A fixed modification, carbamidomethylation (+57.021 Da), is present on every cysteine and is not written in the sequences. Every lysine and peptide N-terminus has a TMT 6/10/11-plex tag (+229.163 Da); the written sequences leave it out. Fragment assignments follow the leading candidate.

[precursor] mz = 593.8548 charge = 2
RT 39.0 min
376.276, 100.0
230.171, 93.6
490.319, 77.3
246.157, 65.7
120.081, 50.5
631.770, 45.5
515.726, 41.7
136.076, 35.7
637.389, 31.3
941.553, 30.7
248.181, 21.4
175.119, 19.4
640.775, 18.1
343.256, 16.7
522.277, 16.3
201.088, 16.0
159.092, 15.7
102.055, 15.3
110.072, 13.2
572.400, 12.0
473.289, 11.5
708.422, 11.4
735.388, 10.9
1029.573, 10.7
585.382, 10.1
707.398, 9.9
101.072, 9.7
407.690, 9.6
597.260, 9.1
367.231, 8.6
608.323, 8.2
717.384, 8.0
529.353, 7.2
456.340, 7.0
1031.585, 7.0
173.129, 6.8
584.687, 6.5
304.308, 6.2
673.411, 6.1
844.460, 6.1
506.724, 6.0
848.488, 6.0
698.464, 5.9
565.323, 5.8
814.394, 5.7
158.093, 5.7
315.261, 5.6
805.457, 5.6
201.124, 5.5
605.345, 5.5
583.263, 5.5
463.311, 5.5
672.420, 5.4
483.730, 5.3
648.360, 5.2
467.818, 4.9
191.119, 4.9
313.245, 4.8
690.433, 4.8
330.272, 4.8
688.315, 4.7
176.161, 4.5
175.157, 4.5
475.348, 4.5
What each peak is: 101.072 = Q immonium, 102.055 = E immonium, 158.093 = y1-NH3, 175.119 = y1, 230.171 = tag ion, 246.157 = y2, 315.261 = a1, 343.256 = b1, 456.340 = b2, 585.382 = b3, 698.464 = b4, 844.460 = y7, 941.553 = b6
Proposed peptide: LLELQDAR 99%
Modifications: only the fixed ones | Monoisotopic mass: 1185.6920 Da | Precursor mass error: +2.5 ppm | Intensity explained: 28% | Measured neutral mass: 1185.695 Da

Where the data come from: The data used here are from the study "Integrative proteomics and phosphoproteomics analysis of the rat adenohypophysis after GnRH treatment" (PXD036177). Species: Rattus norvegicus. Proteins were subjected to digestion with trypsin. Instrument = Q Exactive HF; fragmentation = HCD.